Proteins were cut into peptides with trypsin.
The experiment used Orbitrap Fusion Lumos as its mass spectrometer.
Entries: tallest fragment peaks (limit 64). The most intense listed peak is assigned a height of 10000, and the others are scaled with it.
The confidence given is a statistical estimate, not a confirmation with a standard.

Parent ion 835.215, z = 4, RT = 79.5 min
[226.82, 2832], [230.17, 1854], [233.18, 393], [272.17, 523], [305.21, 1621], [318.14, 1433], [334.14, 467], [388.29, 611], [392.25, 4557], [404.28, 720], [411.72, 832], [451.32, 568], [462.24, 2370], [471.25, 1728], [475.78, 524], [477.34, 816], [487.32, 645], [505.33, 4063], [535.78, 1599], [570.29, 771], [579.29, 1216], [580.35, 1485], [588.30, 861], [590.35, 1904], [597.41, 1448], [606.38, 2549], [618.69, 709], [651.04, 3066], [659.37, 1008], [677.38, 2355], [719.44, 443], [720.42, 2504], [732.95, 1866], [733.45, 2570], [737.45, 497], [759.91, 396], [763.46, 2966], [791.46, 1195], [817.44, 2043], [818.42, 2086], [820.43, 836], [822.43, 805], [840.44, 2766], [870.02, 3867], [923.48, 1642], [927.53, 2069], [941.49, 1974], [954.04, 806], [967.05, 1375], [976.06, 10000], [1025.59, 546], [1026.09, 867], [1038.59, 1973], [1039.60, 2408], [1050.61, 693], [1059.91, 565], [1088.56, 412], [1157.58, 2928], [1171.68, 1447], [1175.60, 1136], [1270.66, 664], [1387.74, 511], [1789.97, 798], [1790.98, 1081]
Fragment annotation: 451.32 = y1 +K[TMTpro] | 475.78 = y5++ | 870.02 = y10++ | 580.35 = y10+++ | 927.53 = y11++ +N[Deamidated] | 618.69 = y11+++ | 976.06 = y12++ +P | 651.04 = y12+++ | 1025.59 = y13++ +V | 590.35 = b3 +[TMTpro]-DGI | 677.38 = b4 +S | 840.44 = b5 +Y | 941.49 = b6 +T | 1088.56 = b7 +F | 1175.60 = b8 +S | 1387.74 = b10 +IV | 967.05 = y12-H2O++ | 659.37 = b4-H2O | 822.43 = b5-H2O | 923.48 = b6-H2O | 1157.58 = b8-H2O | 1270.66 = b9-H2O | 392.25 = a1 | 305.21 = intact tag | 1026.09 = y13++ iso1
Rank 1: [TMTpro]-DGISYTFSIVPN[Deamidated]ALGK[TMTpro]DDEVRK[TMTpro]
How sure: 0.98
Other possibilities: none found
Chemical formula: C131[13C]21H244N30[15N]6O46
Cleavages seen: 12 of 21
Residues the ladder does not order: D1-I3, A13-D17, D18-R21